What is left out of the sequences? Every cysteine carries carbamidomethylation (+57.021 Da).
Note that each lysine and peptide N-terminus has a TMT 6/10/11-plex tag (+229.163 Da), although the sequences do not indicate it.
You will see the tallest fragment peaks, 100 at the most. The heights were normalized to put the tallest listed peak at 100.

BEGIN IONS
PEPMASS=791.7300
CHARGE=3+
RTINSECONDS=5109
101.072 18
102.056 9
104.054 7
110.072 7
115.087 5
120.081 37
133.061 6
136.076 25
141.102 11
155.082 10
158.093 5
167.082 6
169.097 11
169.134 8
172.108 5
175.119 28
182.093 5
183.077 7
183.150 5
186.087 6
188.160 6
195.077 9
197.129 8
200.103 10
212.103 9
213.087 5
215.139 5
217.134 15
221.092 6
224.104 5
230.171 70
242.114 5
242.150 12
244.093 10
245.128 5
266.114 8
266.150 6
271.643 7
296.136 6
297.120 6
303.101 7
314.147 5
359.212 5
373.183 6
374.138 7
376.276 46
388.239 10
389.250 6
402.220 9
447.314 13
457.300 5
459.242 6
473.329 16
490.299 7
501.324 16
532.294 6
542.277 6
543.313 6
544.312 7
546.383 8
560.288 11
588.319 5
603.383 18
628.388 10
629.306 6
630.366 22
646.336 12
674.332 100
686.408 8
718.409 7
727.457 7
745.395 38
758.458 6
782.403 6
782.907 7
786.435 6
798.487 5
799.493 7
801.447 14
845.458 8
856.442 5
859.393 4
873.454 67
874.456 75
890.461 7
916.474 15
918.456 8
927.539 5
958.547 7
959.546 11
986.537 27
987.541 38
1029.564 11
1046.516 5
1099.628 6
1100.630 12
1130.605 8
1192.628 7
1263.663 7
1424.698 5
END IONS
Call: GDGTNPFQAYLDM(ox)DLTLTR
Probability correct: 99%
Elemental formula: C100[13C]4H162N25[15N]O35S
Mass error: +6.8 ppm
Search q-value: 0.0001
Precursor neutral mass: 2372.168 Da
Order not shown by the fragments: G1-D2, P6-F7, A9-M13, L17-T18
Fragment ions: 101.072 [Imm-Q] | 104.054 [Imm-M] | 120.081 [Imm-F] | 136.076 [Imm-Y] | 158.093 [y1-NH3] | 175.119 [y1] | 230.171 [whole tag] | 389.250 [y3] | 402.220 [b2] | 459.242 [b3] | 490.299 [y4] | 532.294 [a4] | 542.277 [b4-H2O] | 560.288 [b4] | 603.383 [y5] | 646.336 [a5] | 674.332 [b5] | 718.409 [y6] | 801.447 [y7-CH4SO] | 890.461 [a7] | 916.474 [y8-CH4SO] | 918.456 [b7] | 1029.564 [y9-CH4SO] | 1046.516 [b8] | 1192.628 [y10-CH4SO] | 1263.663 [y11-CH4SO]

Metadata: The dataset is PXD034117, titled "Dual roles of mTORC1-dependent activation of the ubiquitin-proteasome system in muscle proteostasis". The sample analysed here came from Mus musculus. Conditions of this sample: material: skeletal muscle. The proteins underwent trypsin digestion. Data acquired on Q Exactive HF.